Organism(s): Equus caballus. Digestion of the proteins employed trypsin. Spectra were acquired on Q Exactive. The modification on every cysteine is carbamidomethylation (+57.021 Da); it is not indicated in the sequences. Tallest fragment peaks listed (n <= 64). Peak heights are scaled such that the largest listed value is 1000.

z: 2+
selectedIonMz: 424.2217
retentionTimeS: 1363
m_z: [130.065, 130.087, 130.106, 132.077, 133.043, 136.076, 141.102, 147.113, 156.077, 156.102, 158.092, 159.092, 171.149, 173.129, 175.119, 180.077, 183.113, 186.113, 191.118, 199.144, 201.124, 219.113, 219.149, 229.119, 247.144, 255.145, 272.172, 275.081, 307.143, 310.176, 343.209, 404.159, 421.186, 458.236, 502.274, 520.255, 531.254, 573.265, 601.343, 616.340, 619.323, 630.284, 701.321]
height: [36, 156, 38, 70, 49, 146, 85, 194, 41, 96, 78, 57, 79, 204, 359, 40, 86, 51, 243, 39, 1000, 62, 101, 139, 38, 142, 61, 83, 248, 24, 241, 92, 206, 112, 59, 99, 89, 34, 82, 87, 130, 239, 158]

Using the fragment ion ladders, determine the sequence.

The uncharged mass of the precursor at m/z 424.2217 (2+) is 846.429 Da.

y ions in order from the C-terminus, measured from water plus a proton (19.018):
y1 147.113: +128.095 = K
y2 307.143: +160.030 = C(+57.02)
y3 421.186: +114.043 = N
y4 520.255: +99.069 = V
y5 619.323: +99.068 = V
Taking the last y ion from MH+ leaves 228.11 = a gap, perhaps D + L/I, or E + V, or M + P

That gives <gap 228.11>VVNCK; these steps do not settle the rest.

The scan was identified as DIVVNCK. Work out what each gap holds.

DI accounts for the 228.11 gap (calc. 228.111).
The peptide's calculated mass is 846.427 Da.

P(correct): 99%
Explained peaks: 147.113 (y1+), 307.143 (y2+), 421.186 (y3+), 520.255 (y4+), 619.323 (y5+), 229.119 (b2+), 130.087 (y1-NH3+), 404.159 (y3-NH3+), 310.176 (b3-H2O+), 201.124 (a2+), 171.149 (int VV-CO), 199.144 (int VV), 275.081 (int NC), 133.043 (immonium C(cam))